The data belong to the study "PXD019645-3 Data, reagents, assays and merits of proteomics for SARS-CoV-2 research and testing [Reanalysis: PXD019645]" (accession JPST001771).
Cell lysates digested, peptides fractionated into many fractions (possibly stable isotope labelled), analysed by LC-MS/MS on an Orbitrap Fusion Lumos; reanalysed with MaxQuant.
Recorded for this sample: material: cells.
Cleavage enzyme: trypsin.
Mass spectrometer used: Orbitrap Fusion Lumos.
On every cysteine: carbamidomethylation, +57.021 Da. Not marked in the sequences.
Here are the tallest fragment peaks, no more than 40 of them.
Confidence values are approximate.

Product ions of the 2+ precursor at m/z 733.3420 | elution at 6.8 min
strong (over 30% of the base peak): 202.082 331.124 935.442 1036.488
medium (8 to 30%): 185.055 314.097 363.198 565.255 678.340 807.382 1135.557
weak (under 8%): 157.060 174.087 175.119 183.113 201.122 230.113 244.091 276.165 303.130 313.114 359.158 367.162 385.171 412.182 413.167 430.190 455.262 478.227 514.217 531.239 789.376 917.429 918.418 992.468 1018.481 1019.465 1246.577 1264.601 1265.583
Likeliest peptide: SNEVTQEISDSTR, confident, 99%
Modified residues: none
Elemental formula: C57H96N18O27
Mass error: +0.1 ppm
Intensity explained: 94%
Cleavages seen: 11 of 12
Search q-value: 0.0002
Precursor neutral mass: 1464.669 Da
Order not fixed by the main ion series: S1-N2
Identified fragments: 1036.488 (y(9)), 331.124 (b(3)), 202.082 (b(2)), 935.442 (y(8)), 807.382 (y(7)), 1135.557 (y(10)), 678.340 (y(6)), 565.255 (y(5)), 363.198 (y(3)), 314.097 (b(3)-NH3), 185.055 (b(2)-NH3), 175.119 (y(1)), 918.418 (y(8)-NH3), 413.167 (b(4)-NH3), 430.190 (b(4)), 478.227 (y(4)), 1264.601 (y(11)), 244.091 (internal NE), 201.122 (internal VT), 303.130 (a(3)), 313.114 (b(3)-H2O), 1018.481 (y(9)-H2O), 230.113 (internal TQ), 359.158 (internal TQE), 917.429 (y(8)-H2O), 174.087 (a(2)), 1246.577 (y(11)-H2O), 789.376 (y(7)-H2O), 531.239 (b(5)), 276.165 (y(2)), 1019.465 (y(9)-NH3), 183.113 (internal VT-H2O), 412.182 (b(4)-H2O), 514.217 (b(5)-NH3)